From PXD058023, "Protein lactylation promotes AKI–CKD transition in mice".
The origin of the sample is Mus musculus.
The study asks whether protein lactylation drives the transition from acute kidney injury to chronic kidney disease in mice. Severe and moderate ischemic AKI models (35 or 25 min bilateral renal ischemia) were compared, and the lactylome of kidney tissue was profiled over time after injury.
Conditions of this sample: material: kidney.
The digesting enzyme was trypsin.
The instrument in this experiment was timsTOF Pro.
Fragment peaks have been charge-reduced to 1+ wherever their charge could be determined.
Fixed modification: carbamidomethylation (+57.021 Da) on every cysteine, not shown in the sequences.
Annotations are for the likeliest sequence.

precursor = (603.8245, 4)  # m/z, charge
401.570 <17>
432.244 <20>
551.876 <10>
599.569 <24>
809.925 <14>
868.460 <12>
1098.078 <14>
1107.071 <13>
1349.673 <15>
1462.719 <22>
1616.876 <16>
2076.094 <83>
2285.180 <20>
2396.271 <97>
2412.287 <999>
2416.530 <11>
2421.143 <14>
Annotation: -
Proposed peptides: no confident match
Measured neutral mass: 2411.269 Da